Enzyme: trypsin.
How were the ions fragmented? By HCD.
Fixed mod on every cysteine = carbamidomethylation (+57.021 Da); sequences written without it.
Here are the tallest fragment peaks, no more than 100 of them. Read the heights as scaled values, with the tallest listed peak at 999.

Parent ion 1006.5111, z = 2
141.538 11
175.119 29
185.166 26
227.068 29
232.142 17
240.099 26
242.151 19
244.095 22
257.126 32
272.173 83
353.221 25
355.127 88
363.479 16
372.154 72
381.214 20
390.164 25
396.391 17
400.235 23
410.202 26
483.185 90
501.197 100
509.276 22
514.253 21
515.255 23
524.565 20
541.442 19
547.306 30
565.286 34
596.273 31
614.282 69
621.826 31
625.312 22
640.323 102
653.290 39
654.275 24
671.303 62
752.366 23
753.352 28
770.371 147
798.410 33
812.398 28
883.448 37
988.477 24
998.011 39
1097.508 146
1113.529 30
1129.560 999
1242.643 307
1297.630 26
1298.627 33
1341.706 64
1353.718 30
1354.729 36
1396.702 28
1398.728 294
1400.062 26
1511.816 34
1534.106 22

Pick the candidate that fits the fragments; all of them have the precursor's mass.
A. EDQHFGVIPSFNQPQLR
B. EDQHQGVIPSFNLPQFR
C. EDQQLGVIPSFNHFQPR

C, peptide EDQQLGVIPSFNHFQPR. The counts of b and y ions that match are 1 for A, 2 for B and 17 for C.

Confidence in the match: very strong
Fragment annotation: 175.119 -> y1, 227.068 -> b2-H2O, 242.151 -> internal QL, 244.095 -> internal DQ, 257.126 -> internal QQ, 272.173 -> y2, 355.127 -> b3-H2O, 372.154 -> internal DQQ, 400.235 -> y3, 483.185 -> b4-H2O, 501.197 -> b4, 547.306 -> y4, 565.286 -> y9 2+, 596.273 -> b5-H2O, 614.282 -> b5, 621.826 -> y10 2+, 653.290 -> b6-H2O, 654.275 -> b6-NH3, 671.303 -> b6, 752.366 -> b7-H2O, 753.352 -> b7-NH3, 770.371 -> b7, 798.410 -> y6, 883.448 -> b8, 998.011 -> precursor-NH3 2+, 1129.560 -> y9, 1242.643 -> y10, 1341.706 -> y11, 1398.728 -> y12, 1511.816 -> y13